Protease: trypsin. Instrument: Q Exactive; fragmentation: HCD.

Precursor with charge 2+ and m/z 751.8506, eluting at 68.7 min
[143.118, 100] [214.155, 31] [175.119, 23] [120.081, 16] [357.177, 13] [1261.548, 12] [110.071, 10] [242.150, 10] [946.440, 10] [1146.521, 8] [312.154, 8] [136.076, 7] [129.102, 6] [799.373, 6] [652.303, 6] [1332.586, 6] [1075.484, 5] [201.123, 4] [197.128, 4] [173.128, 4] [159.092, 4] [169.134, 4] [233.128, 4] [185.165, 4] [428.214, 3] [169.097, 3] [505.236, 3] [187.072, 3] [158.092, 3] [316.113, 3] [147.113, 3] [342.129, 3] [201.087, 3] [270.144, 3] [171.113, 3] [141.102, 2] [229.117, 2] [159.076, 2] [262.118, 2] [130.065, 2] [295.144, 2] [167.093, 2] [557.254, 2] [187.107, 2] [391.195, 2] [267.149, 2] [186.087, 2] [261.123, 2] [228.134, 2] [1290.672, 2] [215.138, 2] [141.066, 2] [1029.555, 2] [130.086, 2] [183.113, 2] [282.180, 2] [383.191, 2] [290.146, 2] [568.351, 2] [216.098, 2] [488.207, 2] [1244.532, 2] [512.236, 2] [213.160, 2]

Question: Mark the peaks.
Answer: a1 at 143.12, a2 at 214.16, y1 at 175.12, immonium F at 120.08, b3 at 357.18, y10 at 1261.55, b2 at 242.15, y7 at 946.44, y9 at 1146.52, y6 at 799.37, y5 at 652.30, y11 at 1332.59, y8 at 1075.48, b4 at 428.21, y4 at 505.24, int(AD) at 187.07, y1-NH3 at 158.09, int(DAE) at 316.11, int(AE) at 201.09, b1 at 171.11, int(AD-CO) at 159.08, int(FN) at 262.12, int(FF) at 295.14, b5 at 557.25, y3 at 391.20, int(FF-CO) at 267.15, y2 at 290.15, int(NT) at 216.10, y4-NH3 at 488.21, y10-NH3 at 1244.53

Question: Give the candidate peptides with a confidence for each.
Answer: [Carbamidomethyl]-LADAEFFFNTDR 85%

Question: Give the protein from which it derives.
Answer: Glycine--tRNA ligase beta subunit (glyS, P67031), residues 327 to 338.

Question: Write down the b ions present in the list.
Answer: b1, b2, b3, b4 and b5.

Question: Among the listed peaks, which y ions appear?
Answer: y1, y2, y3, y4, y5, y6, y7, y8, y9, y10 and y11.